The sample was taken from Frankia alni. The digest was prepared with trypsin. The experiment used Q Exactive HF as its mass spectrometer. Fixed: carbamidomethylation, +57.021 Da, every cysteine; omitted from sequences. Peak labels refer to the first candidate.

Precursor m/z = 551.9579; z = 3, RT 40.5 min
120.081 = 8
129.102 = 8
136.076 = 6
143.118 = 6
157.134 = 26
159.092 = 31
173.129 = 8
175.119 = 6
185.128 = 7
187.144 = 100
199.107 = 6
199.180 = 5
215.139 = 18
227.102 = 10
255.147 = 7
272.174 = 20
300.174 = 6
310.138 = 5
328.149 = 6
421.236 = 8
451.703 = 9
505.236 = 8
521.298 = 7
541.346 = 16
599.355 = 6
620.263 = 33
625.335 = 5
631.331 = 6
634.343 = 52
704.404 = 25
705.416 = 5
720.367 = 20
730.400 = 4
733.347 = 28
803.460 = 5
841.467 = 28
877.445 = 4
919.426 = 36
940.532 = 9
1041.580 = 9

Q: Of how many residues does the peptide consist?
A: Peptide length = 15 residues.

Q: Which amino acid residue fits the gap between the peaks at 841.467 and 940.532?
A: The gap is 99.065, which matches valine (V), residue mass 99.068.

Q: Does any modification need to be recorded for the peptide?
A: Nope.

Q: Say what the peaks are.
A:
* 136.076 = Imm-Y
* 175.119 = y1
* 187.144 = a2
* 199.107 = PE-CO internal
* 215.139 = b2
* 227.102 = PE internal
* 255.147 = y2-NH3
* 272.174 = y2
* 310.138 = PET-H2O internal
* 328.149 = PET internal
* 421.236 = y7 2+
* 521.298 = y9 2+
* 541.346 = y5
* 625.335 = y11-H2O 2+
* 634.343 = y11 2+
* 704.404 = y6
* 720.367 = y13 2+
* 841.467 = y7
* 940.532 = y8
* 1041.580 = y9

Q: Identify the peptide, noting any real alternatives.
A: TLGDPETVHYGLVPR
Estimated confidence: almost certain
Probable co-eluting peptide: AIWLDENSR (2+, m/z 552.28): b2 185.128, y4 505.236, y5 620.263, y6 733.347, y7 919.426